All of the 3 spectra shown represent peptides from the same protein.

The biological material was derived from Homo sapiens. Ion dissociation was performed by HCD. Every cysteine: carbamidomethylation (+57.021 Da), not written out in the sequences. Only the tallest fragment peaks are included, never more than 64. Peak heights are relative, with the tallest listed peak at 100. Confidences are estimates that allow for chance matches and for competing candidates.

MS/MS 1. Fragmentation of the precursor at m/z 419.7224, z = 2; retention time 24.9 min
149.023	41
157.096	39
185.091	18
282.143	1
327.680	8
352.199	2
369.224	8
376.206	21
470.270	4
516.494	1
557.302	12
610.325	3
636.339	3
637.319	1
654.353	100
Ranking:
1. SPPSTPPR [99%]
Assignments: 369.224 y3 | 470.270 y4 | 557.302 y5 | 654.353 y6 | 327.680 y6++ | 376.206 y7++ | 185.091 b2 | 282.143 b3 | 352.199 y3-NH3 | 636.339 y6-H2O | 157.096 a2

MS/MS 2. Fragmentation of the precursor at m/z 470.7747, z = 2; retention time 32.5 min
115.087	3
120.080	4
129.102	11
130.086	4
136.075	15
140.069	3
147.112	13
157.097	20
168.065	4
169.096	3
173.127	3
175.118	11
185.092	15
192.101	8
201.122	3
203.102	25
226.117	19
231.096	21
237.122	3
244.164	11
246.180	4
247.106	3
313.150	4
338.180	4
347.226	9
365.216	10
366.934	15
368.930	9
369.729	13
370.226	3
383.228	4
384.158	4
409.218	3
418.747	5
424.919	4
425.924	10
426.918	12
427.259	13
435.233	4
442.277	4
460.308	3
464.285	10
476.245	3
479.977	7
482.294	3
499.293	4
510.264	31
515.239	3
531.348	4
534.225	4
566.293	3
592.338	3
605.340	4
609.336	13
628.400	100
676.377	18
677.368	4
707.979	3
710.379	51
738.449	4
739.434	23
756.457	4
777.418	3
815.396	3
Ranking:
1. SPQPALTVK [99%]
Assignments: 147.112 y1 | 246.180 y2 | 347.226 y3 | 460.308 y4 | 531.348 y5 | 628.400 y6 | 756.457 y7 | 427.259 y8++ | 185.092 b2 | 313.150 b3 | 129.102 y1-H2O | 130.086 y1-NH3 | 738.449 y7-H2O | 739.434 y7-NH3 | 369.729 y7-H2O++ | 418.747 y8-NH3++ | 777.418 b8-NH3 | 157.097 a2 | 383.228 int. PALT | 482.294 int. PALTV

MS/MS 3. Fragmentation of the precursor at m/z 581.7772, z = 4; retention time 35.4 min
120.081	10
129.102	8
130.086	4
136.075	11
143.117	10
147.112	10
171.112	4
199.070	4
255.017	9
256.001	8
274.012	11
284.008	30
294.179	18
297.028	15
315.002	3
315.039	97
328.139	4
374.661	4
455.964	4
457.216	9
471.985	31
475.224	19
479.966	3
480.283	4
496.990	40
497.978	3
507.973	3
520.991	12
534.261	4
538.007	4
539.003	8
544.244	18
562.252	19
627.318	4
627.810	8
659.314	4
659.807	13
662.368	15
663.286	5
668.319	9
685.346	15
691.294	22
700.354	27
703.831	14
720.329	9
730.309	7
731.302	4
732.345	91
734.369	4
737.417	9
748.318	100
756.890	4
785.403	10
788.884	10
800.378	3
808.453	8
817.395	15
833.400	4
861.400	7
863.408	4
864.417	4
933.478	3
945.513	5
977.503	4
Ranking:
1. RGSSSSEGLGAQM(+15.99)DHAGTVSVFK [99%]
Assignments: 147.112 y1 | 294.179 y2 | 480.283 y4 | 737.417 y7 | 808.453 y8 | 945.513 y9 | 668.319 y12++ | 703.831 y13++ | 732.345 y14++ | 788.884 y15++ | 817.395 y16++ | 475.224 b5 | 562.252 b6 | 691.294 b7 | 748.318 b8 | 374.661 b8++ | 861.400 b9 | 129.102 y1-H2O | 130.086 y1-NH3 | 659.314 y12-H2O++ | 659.807 y12-NH3++ | 756.890 y15-CH4SO++ | 785.403 y16-CH4SO++ | 457.216 b5-H2O | 544.244 b6-H2O | 730.309 b8-H2O | 731.302 b8-NH3 | 534.261 a6 | 833.400 a9 | 143.117 int. GL-CO | 171.112 int. GL | 120.081 Imm-F

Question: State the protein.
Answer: Uncharacterized protein C19orf47 (C19orf47, Q8N9M1).

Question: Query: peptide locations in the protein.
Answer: SPPSTPPR (151-158), SPQPALTVK (306-314), RGSSSSEGLGAQMDHAGTVSVFK (393-415).

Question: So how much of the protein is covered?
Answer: 40/422 residues (9%).